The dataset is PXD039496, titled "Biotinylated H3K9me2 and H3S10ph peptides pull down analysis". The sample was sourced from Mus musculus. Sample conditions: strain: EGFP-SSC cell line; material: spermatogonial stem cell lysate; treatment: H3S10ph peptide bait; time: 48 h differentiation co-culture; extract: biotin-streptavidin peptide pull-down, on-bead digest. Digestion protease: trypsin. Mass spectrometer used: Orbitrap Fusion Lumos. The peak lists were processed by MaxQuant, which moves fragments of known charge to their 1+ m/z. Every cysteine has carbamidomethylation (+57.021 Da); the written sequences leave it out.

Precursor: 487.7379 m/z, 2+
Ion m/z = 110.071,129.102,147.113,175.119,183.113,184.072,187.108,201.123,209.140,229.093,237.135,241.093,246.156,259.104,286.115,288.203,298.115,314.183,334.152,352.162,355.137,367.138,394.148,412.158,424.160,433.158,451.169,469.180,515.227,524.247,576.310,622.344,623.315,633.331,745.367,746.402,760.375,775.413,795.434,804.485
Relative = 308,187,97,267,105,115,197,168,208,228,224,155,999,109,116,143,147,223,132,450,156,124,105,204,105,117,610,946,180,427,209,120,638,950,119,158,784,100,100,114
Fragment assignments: y1 175.119, y2 246.156, y4 524.247, y5 623.315, y6 760.375, b3 352.162, b3-H2O 334.152, a2 187.108, internal HVYD 515.227, imm H 110.071
Proposed peptides: {"DVHVYDAR": "99%"}
PTMs: none | Molecular formula: C42H63N13O14 | Calculated monoisotopic mass: 973.4617 Da | Error: -0.5 ppm | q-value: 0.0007 | Source protein: WD repeat-containing protein 76 (Wdr76, A6PWY4) | Residues: 468-475 | Protein's organism: Mus musculus | Neutral mass: 973.461 Da